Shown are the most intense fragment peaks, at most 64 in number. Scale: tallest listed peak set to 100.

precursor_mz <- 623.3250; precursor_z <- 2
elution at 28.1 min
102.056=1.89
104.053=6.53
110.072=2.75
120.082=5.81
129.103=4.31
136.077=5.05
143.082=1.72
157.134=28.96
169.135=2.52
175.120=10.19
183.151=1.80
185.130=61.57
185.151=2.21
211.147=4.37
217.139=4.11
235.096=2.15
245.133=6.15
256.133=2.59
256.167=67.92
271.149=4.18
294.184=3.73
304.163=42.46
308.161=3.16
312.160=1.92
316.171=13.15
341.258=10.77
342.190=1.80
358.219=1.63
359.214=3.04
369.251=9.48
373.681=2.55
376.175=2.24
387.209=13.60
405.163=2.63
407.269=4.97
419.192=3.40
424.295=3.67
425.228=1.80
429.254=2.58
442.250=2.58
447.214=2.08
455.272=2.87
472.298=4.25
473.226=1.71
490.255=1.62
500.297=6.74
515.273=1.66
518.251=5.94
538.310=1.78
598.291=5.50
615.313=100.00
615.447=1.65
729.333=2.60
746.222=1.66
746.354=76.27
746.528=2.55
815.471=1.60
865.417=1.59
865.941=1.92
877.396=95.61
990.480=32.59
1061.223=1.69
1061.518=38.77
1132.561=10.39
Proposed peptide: LAALMMPVDER
Assignment confidence: almost certain
Calculated monoisotopic mass: 1244.6257 Da; Matched intensity: 88%; Backbone bonds with an ion: 9 of 10; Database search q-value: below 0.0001; Protein: Lipoprotein (C3Y92_10365, A0A4P6HKD9); Residues: 60-70; Measured neutral mass: 1244.635 Da; Stretches of unproven order: P7-V8
Peak labels:
102.056=1.89 <immonium E>
104.053=6.53 <immonium M>
110.072=2.75 <n/a>
120.082=5.81 <n/a>
129.103=4.31 <n/a>
136.077=5.05 <n/a>
143.082=1.72 <int. AA>
157.134=28.96 <a2>
169.135=2.52 <n/a>
175.120=10.19 <y1>
183.151=1.80 <n/a>
185.130=61.57 <b2>
185.151=2.21 <n/a>
211.147=4.37 <n/a>
217.139=4.11 <int. LM-CO>
235.096=2.15 <n/a>
245.133=6.15 <int. LM>
256.133=2.59 <n/a>
256.167=67.92 <b3>
271.149=4.18 <n/a>
294.184=3.73 <n/a>
304.163=42.46 <y2>
308.161=3.16 <y5^2>
312.160=1.92 <n/a>
316.171=13.15 <int. ALM>
341.258=10.77 <a4>
342.190=1.80 <n/a>
358.219=1.63 <n/a>
359.214=3.04 <n/a>
369.251=9.48 <b4>
373.681=2.55 <y6^2>
376.175=2.24 <int. LMM>
387.209=13.60 <int. AALM>
405.163=2.63 <n/a>
407.269=4.97 <n/a>
419.192=3.40 <y3>
424.295=3.67 <n/a>
425.228=1.80 <n/a>
429.254=2.58 <n/a>
442.250=2.58 <n/a>
447.214=2.08 <int. ALMM>
455.272=2.87 <n/a>
472.298=4.25 <a5>
473.226=1.71 <int. LMMP>
490.255=1.62 <n/a>
500.297=6.74 <b5>
515.273=1.66 <n/a>
518.251=5.94 <n/a>
538.310=1.78 <n/a>
598.291=5.50 <y5-NH3>
615.313=100.00 <y5>
615.447=1.65 <n/a>
729.333=2.60 <y6-NH3>
746.222=1.66 <n/a>
746.354=76.27 <y6>
746.528=2.55 <n/a>
815.471=1.60 <n/a>
865.417=1.59 <n/a>
865.941=1.92 <n/a>
877.396=95.61 <y7>
990.480=32.59 <y8>
1061.223=1.69 <n/a>
1061.518=38.77 <y9>
1132.561=10.39 <y10>

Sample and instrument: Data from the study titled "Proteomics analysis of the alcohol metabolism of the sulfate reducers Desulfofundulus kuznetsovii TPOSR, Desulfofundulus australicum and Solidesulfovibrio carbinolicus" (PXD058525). The sample: material: cells; genotype: wild type; treatment: electron donor: ethanol; dose: 20 mM; medium: sulfate basal medium with cobalt and vitamin B12; time: mid-exponential phase. The proteins were cleaved with trypsin. MS instrument: Orbitrap Exploris 480 | fragmentation: HCD.